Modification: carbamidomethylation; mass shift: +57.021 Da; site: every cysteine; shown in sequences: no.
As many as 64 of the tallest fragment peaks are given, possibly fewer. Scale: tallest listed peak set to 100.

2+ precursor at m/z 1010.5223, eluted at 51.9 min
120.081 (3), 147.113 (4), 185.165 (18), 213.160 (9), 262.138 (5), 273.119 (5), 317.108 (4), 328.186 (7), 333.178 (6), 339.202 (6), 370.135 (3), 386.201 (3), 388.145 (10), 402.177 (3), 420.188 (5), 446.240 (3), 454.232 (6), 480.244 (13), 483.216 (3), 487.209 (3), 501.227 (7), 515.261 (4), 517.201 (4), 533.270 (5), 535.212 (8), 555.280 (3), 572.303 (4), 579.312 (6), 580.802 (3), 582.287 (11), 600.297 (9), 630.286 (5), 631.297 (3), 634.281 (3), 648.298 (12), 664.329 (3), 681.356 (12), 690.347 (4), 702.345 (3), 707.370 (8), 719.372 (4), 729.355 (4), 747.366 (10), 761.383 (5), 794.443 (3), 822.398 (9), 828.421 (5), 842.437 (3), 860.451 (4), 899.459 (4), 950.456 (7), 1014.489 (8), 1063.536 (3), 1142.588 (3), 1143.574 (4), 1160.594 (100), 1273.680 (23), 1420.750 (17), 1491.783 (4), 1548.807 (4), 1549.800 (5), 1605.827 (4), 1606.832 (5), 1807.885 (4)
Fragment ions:
m/z 120.081: Imm-F
m/z 147.113: y1
m/z 185.165: a2
m/z 213.160: b2
m/z 262.138: y2
m/z 273.119: int(SGGA)
m/z 317.108: int(DSGG)
m/z 328.186: b3
m/z 333.178: y3
m/z 339.202: int(PLQ)
m/z 446.240: int(QVFA)
m/z 454.232: b5-H2O
m/z 480.244: y4
m/z 572.303: a7
m/z 579.312: y5
m/z 580.802: y10++
m/z 582.287: b7-H2O
m/z 600.297: b7
m/z 681.356: int(PLQDQV)
m/z 690.347: y6-NH3
m/z 707.370: y6
m/z 719.372: a8
m/z 729.355: b8-H2O
m/z 747.366: b8
m/z 822.398: y7
m/z 842.437: b9-H2O
m/z 860.451: b9
m/z 950.456: y8
m/z 1063.536: y9
m/z 1142.588: y10-H2O
m/z 1143.574: y10-NH3
m/z 1160.594: y10
m/z 1273.680: y11
m/z 1420.750: y12
m/z 1491.783: y13
m/z 1548.807: y14
m/z 1549.800: y14 M+1
m/z 1605.827: y15
m/z 1606.832: y15 M+1
m/z 1807.885: y17
Call: LVDSGGAFLPLQDQVFADK, probability 0.99
Mods: none; Molecular formula: C92H142N22O29; Calculated mass: 2019.0313 Da; Precursor error: -0.6 ppm; Bonds covered: 17 of 18; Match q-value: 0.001; From protein: Propionyl CoA carboxylase beta subunit (lpg1827, Q5ZUH1); Position in protein: 142-160; Measured neutral mass: 2019.030 Da

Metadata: The study covers Legionella pneumophila subsp. pneumophila and Legionella pneumophila subsp. pneumophila str. Philadelphia 1. Sample details: strain: Philadelphia 1 (ATCC 33152); extract: StrepXT affinity purification, SDS-PAGE gel band. Digested with trypsin. Recorded on Orbitrap Exploris 240.